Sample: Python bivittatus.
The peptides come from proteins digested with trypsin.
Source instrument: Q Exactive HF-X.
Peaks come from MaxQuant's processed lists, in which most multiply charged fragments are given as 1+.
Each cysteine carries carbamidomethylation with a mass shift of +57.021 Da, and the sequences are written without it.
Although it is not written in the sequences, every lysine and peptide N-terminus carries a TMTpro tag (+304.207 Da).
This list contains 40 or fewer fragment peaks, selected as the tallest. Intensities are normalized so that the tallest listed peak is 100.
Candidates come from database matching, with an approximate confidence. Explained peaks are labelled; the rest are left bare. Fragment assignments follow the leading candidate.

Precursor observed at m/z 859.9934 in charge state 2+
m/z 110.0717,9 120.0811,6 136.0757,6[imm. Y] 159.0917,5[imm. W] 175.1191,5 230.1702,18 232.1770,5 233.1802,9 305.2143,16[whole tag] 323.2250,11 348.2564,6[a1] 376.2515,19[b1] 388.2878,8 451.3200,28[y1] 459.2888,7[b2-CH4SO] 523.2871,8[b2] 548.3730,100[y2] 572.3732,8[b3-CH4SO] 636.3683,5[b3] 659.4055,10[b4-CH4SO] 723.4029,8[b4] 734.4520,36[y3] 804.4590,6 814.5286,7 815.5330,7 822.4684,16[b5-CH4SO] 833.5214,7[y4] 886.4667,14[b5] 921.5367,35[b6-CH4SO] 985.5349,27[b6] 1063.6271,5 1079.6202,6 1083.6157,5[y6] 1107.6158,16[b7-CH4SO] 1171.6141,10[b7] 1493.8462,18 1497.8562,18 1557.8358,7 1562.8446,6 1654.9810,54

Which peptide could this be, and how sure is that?
AM(ox)LSYVWPK
Reliability: confident, 99%

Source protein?
Iron-sulfur clusters transporter ABCB7, mitochondrial (ABCB7, A0A9F5IDT6), residues 42 to 50.

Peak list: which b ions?
b1, b2, b3, b4, b5, b6 and b7.

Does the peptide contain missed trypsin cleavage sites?
No site was missed.